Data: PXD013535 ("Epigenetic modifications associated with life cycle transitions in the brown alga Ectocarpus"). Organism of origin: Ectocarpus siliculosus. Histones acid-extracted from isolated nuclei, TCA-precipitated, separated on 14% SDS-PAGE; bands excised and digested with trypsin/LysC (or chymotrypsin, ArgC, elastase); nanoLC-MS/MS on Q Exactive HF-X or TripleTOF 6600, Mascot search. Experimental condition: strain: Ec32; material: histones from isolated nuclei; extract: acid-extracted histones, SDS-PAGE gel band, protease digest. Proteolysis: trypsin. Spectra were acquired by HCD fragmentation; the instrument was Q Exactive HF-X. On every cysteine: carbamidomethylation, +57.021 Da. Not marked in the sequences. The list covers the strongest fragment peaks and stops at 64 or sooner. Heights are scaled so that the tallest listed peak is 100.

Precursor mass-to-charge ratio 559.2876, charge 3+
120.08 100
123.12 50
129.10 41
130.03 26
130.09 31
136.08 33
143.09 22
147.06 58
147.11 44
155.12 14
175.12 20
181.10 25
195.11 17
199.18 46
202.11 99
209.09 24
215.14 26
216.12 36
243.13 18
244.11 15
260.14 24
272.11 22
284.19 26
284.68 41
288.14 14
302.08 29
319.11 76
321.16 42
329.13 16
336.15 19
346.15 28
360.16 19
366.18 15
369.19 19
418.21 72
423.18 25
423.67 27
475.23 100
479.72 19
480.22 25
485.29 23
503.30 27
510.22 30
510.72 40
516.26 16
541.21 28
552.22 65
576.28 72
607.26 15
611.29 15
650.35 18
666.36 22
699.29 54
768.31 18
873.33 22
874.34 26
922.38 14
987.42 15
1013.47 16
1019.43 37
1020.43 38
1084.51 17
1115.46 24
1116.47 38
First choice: LILDHASEMYSQLR - high, 90%
Error: +0.6 ppm
Matched intensity: 10%
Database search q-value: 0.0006
Observed mass: 1674.841 Da
Order not shown by the fragments: L1-D4, S7-M9, S11-L13
Assignments:
mz,ion
136.08,imm Y
175.12,y(1)
199.18,a(2)
485.29,y(4)-H2O
503.30,y(4)
611.29,y(10)++
666.36,y(5)
1013.47,y(8)
1084.51,y(9)